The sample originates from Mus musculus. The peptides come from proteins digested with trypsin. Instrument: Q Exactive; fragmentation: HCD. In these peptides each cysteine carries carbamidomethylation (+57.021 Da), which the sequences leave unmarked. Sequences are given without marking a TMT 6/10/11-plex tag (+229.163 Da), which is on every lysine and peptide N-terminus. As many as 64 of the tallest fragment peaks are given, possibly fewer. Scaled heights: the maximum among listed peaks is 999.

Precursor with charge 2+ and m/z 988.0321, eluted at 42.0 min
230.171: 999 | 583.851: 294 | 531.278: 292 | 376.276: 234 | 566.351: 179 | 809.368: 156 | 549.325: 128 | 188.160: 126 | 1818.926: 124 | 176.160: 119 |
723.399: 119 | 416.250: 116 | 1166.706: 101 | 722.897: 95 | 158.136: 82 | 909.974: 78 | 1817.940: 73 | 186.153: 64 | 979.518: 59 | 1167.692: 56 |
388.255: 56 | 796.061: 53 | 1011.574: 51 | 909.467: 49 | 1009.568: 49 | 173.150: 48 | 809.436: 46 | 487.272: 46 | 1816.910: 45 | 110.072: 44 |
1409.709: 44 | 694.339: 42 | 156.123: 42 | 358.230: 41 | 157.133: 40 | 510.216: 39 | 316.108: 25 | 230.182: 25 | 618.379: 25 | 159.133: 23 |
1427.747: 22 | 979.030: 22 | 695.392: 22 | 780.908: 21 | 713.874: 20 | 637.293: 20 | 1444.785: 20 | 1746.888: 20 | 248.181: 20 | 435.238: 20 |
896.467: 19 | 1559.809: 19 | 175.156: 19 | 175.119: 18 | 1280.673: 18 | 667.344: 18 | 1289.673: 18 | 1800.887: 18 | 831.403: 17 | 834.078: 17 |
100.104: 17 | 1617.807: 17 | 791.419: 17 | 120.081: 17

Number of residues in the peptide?
It has 9 residues.

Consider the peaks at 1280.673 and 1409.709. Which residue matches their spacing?
Gap of 129.036 observed, consistent with residue mass 129.043 for glutamate (E).

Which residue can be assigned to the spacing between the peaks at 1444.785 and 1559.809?
The separation is 115.024, consistent with aspartate (D) at residue mass 115.027.

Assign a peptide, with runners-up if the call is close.
WDYDKNEW[Trp->Kynurenin]K (90%)

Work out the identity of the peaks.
{"230.171": "tag ion", "583.851": "y5^2", "531.278": "b2", "376.276": "y1", "566.351": "y2", "809.368": "b4", "549.325": "y2-NH3", "723.399": "y7^2 iso1", "416.250": "b1", "722.897": "y7^2", "979.518": "parent-NH3^2", "388.255": "a1", "809.436": "y4", "1409.709": "b7", "694.339": "b3", "1427.747": "y7-NH3", "979.030": "parent-H2O^2", "695.392": "y3", "1444.785": "y7", "1559.809": "y8", "1280.673": "b6", "791.419": "y4-H2O"}

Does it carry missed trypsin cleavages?
The count is 1, after K5.